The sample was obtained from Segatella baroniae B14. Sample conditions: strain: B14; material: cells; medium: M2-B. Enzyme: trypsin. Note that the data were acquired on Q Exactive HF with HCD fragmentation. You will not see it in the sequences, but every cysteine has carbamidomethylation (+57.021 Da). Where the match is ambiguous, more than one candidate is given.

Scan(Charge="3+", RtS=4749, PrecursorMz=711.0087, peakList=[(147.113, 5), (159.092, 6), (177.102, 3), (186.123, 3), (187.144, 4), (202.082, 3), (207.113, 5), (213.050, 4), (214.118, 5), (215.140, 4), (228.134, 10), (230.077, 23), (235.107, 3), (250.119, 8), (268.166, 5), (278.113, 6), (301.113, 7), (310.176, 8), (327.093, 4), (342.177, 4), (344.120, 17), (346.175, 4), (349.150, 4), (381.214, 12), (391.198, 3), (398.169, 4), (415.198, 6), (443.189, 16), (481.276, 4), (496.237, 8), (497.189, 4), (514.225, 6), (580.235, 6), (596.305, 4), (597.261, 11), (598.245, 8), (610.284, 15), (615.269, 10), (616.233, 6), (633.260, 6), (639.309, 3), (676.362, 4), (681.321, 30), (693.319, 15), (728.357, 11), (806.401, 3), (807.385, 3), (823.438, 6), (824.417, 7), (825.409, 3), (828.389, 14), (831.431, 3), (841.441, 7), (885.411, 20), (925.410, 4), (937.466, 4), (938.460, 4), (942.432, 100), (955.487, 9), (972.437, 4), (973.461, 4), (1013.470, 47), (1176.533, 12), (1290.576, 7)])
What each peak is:
- y1, 147.113
- int. NV-CO, 186.123
- int. TI-CO, 187.144
- a2, 202.082
- int. YA-CO, 207.113
- b2-NH3, 213.050
- int. NV, 214.118
- int. TI, 215.140
- int. LN, 228.134
- b2, 230.077
- int. YA, 235.107
- int. NY-CO, 250.119
- int. NY, 278.113
- int. AND, 301.113
- y2, 310.176
- b3-NH3, 327.093
- b3, 344.120
- int. NYA, 349.150
- y3, 381.214
- int. LNY, 391.198
- b4, 443.189
- y4, 496.237
- b5, 514.225
- b6-H2O, 597.261
- b6-NH3, 598.245
- y5, 610.284
- b6, 615.269
- y6, 681.321
- b7, 728.357
- b8-H2O, 823.438
- b8-NH3, 824.417
- y7, 828.389
- b8, 841.441
- y8, 885.411
- y9-NH3, 925.410
- b9-H2O, 937.466
- b9-NH3, 938.460
- y9, 942.432
- b9, 955.487
- y10, 1013.470
- y11, 1176.533
- y12, 1290.576
ID: NDNVATILNYAGGFANDAYK (prob. 99%)
Elemental formula: C94H139N25O32 | Calculated monoisotopic mass: 2130.0018 Da | Mass error: +1.2 ppm | Share of listed intensity explained: 82% | Backbone bonds with an ion: 18 of 19 | Source protein: Putative polysaccharide biosynthesis protein (PBR_2420, D8DUM1) | Position in protein: 279-298 | Precursor neutral mass: 2130.004 Da | Order not shown by the fragments: N1-D2